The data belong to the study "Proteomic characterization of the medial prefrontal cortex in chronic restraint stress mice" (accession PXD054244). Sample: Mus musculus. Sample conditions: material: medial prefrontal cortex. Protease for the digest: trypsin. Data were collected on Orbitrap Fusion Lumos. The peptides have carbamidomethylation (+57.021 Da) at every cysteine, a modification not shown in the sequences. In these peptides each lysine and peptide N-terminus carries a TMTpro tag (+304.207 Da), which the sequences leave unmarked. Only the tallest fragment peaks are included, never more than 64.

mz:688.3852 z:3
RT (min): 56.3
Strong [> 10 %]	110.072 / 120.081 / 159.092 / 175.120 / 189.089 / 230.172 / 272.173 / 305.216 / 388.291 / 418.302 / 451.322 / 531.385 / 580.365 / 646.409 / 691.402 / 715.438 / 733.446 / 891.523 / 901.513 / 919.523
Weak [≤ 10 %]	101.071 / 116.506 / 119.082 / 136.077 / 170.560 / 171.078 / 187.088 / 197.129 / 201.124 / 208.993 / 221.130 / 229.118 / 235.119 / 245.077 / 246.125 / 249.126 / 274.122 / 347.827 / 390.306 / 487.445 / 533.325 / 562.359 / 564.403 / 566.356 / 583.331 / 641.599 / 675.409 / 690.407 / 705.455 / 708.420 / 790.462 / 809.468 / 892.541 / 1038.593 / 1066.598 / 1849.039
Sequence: LLDSWFTSTQEK
Match probability: 0.99
Monoisotopic mass: 2062.1232 Da
Matched intensity: 73%
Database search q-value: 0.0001
Taxon: Mus musculus
Residues the ladder does not order: T7-S8
Identified fragments: F immonium 120.081, b4 733.446, W immonium 159.092, y1 451.322, b3 646.409, y2 580.365, b5 919.523, b1 418.302, y3-NH3 691.402, intact tag 305.216, b4-H2O 715.438, b2 531.385, b5-H2O 901.513, internal TS 189.089, y3 708.420, y2-H2O 562.359, internal LD-CO 201.124, a1 390.306, Q immonium 101.071, y4 809.468, internal FT 249.126, internal SW-CO 246.125, internal FT-CO 221.130, b6 1066.598, internal TS-H2O 171.078, a6 1038.593, y3-H2O 690.407, internal SW 274.122, internal LD 229.118